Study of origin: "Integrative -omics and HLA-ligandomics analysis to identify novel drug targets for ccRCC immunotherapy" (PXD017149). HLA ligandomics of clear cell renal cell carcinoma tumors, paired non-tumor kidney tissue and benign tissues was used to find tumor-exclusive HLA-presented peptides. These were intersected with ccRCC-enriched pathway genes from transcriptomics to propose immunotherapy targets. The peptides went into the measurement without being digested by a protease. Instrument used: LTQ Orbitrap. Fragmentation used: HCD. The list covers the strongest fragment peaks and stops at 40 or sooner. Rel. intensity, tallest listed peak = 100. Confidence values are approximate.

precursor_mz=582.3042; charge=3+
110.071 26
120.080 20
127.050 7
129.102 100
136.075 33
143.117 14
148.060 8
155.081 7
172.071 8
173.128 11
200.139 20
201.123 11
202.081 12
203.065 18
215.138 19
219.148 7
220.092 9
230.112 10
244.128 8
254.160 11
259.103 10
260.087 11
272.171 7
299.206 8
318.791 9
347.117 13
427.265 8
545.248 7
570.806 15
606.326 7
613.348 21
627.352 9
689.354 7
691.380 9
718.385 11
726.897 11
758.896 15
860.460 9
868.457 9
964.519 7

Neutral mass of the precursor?
1743.891 Da, calculated as (m/z − 1.00728) × 3.

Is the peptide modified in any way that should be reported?
No modifications to list.

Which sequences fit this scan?
AKVQWKVDNALQSGNS 0.99

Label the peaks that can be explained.
y2	220.092
b2	200.139
b3	299.206
b4	427.265
b5	613.348
b10++	570.806
b11++	627.352
b12++	691.380
y2-H2O	202.081
y2-NH3	203.065
y3-H2O	259.103
y3-NH3	260.087
y4-NH3	347.117